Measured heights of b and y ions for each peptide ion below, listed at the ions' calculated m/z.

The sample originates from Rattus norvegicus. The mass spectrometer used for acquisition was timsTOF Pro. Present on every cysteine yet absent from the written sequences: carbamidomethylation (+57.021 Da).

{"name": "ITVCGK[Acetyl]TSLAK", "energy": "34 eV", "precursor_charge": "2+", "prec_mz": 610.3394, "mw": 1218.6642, "peakList": {"215.1390": [393, "b(2)"], "218.1499": [646, "y(2)"], "331.2340": [375, "y(3)"], "418.2660": [153, "y(4)"], "474.2381": [297, "b(4)"], "519.3137": [480, "y(5)"], "689.4192": [768, "y(6)"], "701.3651": [476, "b(6)"], "746.4407": [999, "y(7)"], "802.4128": [331, "b(7)"], "889.4448": [148, "b(8)"], "906.4713": [925, "y(8)"], "1005.5397": [733, "y(9)"], "1073.5659": [105, "b(10)"], "1106.5874": [340, "y(10)"]}}

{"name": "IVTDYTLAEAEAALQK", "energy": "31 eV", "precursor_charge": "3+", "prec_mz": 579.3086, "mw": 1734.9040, "peakList": {"275.1714": [999, "y(2)"], "314.2074": [759, "b(3)"], "530.3297": [999, "y(5)"], "659.3723": [784, "y(6)"], "693.3454": [582, "b(6)"], "730.4094": [683, "y(7)"], "806.4294": [683, "b(7)"], "859.4520": [923, "y(8)"], "877.4666": [923, "b(8)"], "930.4891": [557, "y(9)"], "1206.5889": [228, "b(11)"]}}

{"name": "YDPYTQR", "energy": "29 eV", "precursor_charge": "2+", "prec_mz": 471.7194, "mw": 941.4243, "peakList": {"279.0975": [749, "b(2)"], "404.2252": [999, "y(3)"], "567.2885": [437, "y(4)"], "664.3413": [375, "y(5)"], "779.3682": [382, "y(6)"]}}